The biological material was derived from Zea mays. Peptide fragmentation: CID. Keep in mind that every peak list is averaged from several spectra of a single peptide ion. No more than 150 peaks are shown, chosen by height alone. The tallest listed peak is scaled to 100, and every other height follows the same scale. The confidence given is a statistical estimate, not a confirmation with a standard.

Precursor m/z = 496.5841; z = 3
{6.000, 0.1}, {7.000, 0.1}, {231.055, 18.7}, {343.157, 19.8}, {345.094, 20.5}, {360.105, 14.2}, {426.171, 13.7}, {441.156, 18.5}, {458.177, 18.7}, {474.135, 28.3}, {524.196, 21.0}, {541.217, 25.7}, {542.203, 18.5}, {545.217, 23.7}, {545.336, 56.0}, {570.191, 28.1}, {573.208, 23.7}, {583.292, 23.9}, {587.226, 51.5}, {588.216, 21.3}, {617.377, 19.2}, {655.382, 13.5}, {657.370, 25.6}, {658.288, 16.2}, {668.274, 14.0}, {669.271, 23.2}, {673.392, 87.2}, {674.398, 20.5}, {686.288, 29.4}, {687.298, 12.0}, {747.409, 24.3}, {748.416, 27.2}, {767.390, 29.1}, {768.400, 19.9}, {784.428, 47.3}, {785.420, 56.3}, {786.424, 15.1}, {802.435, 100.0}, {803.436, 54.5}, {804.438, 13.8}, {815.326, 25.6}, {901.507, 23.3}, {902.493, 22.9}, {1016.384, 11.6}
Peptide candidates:
1. INDDEVEQWIVK 0.99
PTMs: none
Monoisotopic mass: 1486.7304 Da
Matched intensity: 68%
Bond coverage: 6 of 11
Fragment assignments:
545.336 → y4
673.392 → y5
802.435 → y6
901.507 → y7
343.157 → b3
458.177 → b4
587.226 → b5
686.288 → b6
815.326 → b7
784.428 → y6-H2O
785.420 → y6-NH3
441.156 → b4-NH3
570.191 → b5-NH3
668.274 → b6-H2O
669.271 → b6-NH3
658.288 → a6
231.055 → int DD
345.094 → int NDD
474.135 → int NDDE
674.398 → y5 isotope
687.298 → b6 isotope
786.424 → y6-NH3 isotope
803.436 → y6 isotope
804.438 → y6 2nd isotope